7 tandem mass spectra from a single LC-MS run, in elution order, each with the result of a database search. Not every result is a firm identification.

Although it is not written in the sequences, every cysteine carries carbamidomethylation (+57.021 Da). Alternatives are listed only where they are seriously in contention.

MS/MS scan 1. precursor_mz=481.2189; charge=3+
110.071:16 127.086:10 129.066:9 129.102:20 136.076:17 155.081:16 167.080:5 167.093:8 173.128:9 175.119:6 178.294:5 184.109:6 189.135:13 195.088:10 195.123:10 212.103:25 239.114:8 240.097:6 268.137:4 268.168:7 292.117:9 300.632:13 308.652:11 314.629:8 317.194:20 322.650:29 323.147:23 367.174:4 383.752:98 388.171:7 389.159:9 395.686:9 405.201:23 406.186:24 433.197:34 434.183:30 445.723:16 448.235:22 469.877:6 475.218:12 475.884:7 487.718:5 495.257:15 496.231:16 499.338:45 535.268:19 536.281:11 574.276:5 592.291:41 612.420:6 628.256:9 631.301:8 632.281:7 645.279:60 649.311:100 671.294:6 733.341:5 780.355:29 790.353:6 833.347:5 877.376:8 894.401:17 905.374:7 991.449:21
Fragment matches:
| m/z | ion |
|---|---|
| 110.071 | immonium H |
| 167.093 | int GH-CO |
| 184.109 | int PN-CO |
| 189.135 | y1 |
| 195.088 | int GH |
| 212.103 | int PN |
| 239.114 | b2-H2O |
| 240.097 | b2-NH3 |
| 268.137 | y4 2+ |
| 317.194 | y2 |
| 322.650 | b6-H2O 2+ |
| 323.147 | b6-NH3 2+ |
| 388.171 | b7-H2O 2+ |
| 406.186 | int GHPN |
| 433.197 | b4-H2O |
| 434.183 | b4-NH3 |
| 448.235 | y3 |
| 475.218 | prec-H2O 3+ |
| 487.718 | y9-NH3 2+ |
| 496.231 | y9 2+ |
| 535.268 | y4 |
| 574.276 | y5-H2O |
| 592.291 | y5 |
| 631.301 | y6-H2O |
| 632.281 | y6-NH3 |
| 645.279 | b6-NH3 |
| 649.311 | y6 |
| 780.355 | y7 |
| 833.347 | b8-NH3 |
| 877.376 | y8-NH3 |
| 894.401 | y8 |
| 991.449 | y9 |
Candidate peptides:
* QQGHPNMGGSMQR(+14.02)	90%
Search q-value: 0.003
Residues the ladder does not order: Q1-H4

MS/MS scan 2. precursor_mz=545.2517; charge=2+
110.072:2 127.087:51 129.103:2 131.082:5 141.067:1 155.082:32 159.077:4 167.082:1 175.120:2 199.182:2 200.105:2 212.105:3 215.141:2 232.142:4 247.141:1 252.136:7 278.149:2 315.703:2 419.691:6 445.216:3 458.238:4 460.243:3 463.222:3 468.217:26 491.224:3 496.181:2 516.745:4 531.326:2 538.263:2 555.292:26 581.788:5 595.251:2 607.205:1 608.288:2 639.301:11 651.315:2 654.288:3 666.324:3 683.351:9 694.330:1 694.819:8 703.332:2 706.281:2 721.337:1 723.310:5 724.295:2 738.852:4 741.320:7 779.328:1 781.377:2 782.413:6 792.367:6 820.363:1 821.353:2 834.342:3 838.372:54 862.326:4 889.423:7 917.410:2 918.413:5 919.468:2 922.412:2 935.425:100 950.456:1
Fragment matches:
| m/z | ion |
|---|---|
| 127.087 | a2 |
| 155.082 | b2 |
| 175.120 | y1 |
| 252.136 | b3 |
| 419.691 | y8 2+ |
| 468.217 | y9 2+ |
| 491.224 | y5 |
| 516.745 | y10 2+ |
| 654.288 | y6 |
| 723.310 | y7-H2O |
| 724.295 | y7-NH3 |
| 741.320 | y7 |
| 820.363 | y8-H2O |
| 821.353 | y8-NH3 |
| 838.372 | y8 |
| 917.410 | y9-H2O |
| 935.425 | y9 |
Candidate peptides:
* GPPPSYGGS(+27.99)SR	40%
* GPPPSYGGSS(+27.99)R	40%
* GPPPS(+27.99)YGGSSR	5%
Positional isomers that this scan does not fully resolve.

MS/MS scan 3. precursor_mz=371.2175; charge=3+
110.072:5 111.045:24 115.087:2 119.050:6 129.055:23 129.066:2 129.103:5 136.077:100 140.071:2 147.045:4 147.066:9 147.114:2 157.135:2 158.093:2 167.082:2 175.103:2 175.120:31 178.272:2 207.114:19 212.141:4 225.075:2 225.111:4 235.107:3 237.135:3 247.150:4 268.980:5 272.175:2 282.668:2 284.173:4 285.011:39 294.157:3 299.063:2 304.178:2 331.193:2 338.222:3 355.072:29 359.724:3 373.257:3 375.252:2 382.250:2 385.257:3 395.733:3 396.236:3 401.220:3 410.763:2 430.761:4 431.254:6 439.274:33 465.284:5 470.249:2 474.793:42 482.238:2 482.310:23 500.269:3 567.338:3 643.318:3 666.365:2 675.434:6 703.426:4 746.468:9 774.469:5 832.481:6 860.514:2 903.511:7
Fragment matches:
| m/z | ion |
|---|---|
| 129.066 | int AG |
| 136.077 | immonium Y |
| 158.093 | y1-NH3 |
| 175.120 | y1 |
| 207.114 | a2 |
| 235.107 | b2 |
| 382.250 | y6 2+ |
| 385.257 | y3 |
| 396.236 | int GGPR(+28.03) |
| 410.763 | y7 2+ |
| 430.761 | y8-NH3 2+ |
| 439.274 | y8 2+ |
| 465.284 | y4-NH3 |
| 474.793 | y9 2+ |
| 482.310 | y4 |
| 746.468 | y6-NH3 |
| 860.514 | y8-NH3 |
Candidate peptides:
* YAGGPR(+28.03)PPIR	90%
Residues the ladder does not order: P5-R6, P8-I9

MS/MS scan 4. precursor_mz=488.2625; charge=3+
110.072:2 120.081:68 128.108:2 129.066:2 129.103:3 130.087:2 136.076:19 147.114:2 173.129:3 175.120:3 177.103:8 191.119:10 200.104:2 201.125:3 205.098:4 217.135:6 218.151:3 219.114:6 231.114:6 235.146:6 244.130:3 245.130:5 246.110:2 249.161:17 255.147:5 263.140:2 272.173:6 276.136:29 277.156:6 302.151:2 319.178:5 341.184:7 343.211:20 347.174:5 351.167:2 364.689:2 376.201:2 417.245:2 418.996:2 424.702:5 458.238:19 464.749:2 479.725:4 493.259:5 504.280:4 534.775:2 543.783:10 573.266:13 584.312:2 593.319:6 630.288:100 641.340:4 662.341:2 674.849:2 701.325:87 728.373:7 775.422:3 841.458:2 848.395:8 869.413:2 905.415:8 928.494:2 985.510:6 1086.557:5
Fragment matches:
| m/z | ion |
|---|---|
| 175.120 | y1 |
| 245.130 | y2-NH3 |
| 674.849 | y13 2+ |
| 841.458 | b8 |
| 869.413 | y8 |
| 928.494 | b9 |
| 985.510 | b10 |
Candidate peptides:
* IPLPTAM(+15.99)TSGSKSR picked at isotope +1	25%

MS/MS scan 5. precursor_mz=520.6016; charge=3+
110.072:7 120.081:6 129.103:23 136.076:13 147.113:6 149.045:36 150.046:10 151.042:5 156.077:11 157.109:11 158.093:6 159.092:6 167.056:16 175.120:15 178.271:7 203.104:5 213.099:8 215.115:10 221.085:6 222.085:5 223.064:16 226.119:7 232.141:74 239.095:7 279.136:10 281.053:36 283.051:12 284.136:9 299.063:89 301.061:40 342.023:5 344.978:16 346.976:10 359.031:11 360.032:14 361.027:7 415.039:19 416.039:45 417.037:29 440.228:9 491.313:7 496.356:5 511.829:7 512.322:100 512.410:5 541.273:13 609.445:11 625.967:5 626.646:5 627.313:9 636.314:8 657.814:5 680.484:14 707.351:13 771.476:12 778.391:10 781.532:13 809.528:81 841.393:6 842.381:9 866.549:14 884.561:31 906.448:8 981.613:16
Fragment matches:
| m/z | ion |
|---|---|
| 110.072 | immonium H |
| 156.077 | y1 |
| 213.099 | y2 |
| 284.136 | y3 |
| 440.228 | y5 |
| 541.273 | y6 |
| 636.314 | b6 |
| 707.351 | b7 |
| 778.391 | b8 |
| 906.448 | b9 |
Candidate peptides:
* AVHNS(+27.99)VAAQLTGVAGH	20%
* (+27.99)-AVHNSVAAQLTGVAGH	10%
Positional isomers that this scan does not fully resolve.

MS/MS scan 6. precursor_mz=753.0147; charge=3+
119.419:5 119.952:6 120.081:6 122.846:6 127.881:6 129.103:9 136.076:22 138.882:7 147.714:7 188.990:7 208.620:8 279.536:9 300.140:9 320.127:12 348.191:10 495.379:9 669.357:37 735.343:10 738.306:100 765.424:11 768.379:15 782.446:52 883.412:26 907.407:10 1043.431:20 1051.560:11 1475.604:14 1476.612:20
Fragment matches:
| m/z | ion |
|---|---|
| 120.081 | immonium F |
| 129.103 | y1-H2O |
| 136.076 | immonium Y |
| 348.191 | y4 |
| 669.357 | b7 |
| 738.306 | y13 2+ |
| 765.424 | b8-NH3 |
| 768.379 | y7 |
| 782.446 | b8 |
| 883.412 | y8 |
| 1043.431 | y9 |
| 1051.560 | b11 |
| 1475.604 | y13 |
| 1476.612 | y13 13C |
Candidate peptides:
* KAPDGTVIPN(+0.98)GYCDFCLGGSK	90%
Residues the ladder does not order: K1-V7, P9-G11, F15-L17, G18-K21

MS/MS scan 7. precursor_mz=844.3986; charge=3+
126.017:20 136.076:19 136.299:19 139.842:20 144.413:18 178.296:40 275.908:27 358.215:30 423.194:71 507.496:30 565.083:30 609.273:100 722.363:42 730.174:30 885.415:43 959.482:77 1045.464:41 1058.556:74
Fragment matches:
| m/z | ion |
|---|---|
| 136.076 | immonium Y |
| 358.215 | b3 |
| 423.194 | y3 |
| 609.273 | y4 |
| 722.363 | y5 |
| 885.415 | y6 |
| 959.482 | b9 |
| 1045.464 | y7 |
| 1058.556 | b10 |
Candidate peptides:
* LPFLDSQTGVAQNNCYIWM(+15.99)EK picked at isotope +1	90%
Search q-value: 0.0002
Residues the ladder does not order: L1-F3, L4-G9, A11-N14, M19-K21

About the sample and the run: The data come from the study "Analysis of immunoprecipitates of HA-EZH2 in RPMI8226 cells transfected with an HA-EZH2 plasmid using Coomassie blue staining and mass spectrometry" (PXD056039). Sample organism: Homo sapiens. Sample details: strain: RPMI8226; material: myeloma cell line immunoprecipitate; genotype: transfected with HA-EZH2 plasmid; treatment: anti-HA immunoprecipitation (bait HA-EZH2); extract: anti-HA immunoprecipitate, SDS-PAGE gel band, trypsin digest. Digestion: trypsin. Instrument and fragmentation method: LTQ Orbitrap, HCD.